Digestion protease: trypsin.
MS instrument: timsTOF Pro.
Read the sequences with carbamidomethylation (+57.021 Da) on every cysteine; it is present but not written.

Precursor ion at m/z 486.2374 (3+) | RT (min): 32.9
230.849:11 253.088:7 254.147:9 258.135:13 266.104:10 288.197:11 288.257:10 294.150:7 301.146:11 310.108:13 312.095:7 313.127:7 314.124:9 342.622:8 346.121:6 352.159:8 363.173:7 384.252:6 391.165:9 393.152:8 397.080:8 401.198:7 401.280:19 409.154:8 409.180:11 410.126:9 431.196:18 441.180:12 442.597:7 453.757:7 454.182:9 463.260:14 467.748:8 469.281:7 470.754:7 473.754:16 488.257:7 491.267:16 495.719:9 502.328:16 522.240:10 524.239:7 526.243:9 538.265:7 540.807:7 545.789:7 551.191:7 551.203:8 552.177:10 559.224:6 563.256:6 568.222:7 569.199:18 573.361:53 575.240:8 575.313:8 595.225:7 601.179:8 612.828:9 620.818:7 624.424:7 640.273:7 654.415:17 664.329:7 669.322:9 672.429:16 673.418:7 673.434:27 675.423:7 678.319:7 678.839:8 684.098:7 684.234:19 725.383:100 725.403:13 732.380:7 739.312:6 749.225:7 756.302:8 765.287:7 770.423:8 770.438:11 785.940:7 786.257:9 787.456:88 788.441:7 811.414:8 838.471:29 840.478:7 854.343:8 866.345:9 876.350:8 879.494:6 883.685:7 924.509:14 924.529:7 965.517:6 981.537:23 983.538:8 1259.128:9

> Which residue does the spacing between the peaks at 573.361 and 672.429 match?
Spacing 99.068 -> valine (V), residue mass 99.068.

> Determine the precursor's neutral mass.
1455.690 Da. Working: subtract the proton mass 1.00728 from the m/z, then multiply by 3.

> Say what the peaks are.
787.456: y7 | 573.361: y5 | 981.537: y9 | 401.280: y3 | 654.415: y6-H2O | 672.429: y6 | 491.267: y9²⁺ | 502.328: y4 | 310.108: int. GHD | 409.180: int. VGHD | 288.197: y2 | 770.438: y7-NH3 | 454.182: int. CVGH | 866.345: b8-H2O | 669.322: y12-H2O²⁺ | 352.159: int. HDV | 393.152: b7²⁺ | 540.807: y10²⁺ | 453.757: y8-H2O²⁺ | 620.818: y11²⁺ | 924.529: y8 | 294.150: int. VGH | 678.319: y12²⁺ | 384.252: y3-NH3

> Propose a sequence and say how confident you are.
{"TDCVGHDVATLLR": "99%"}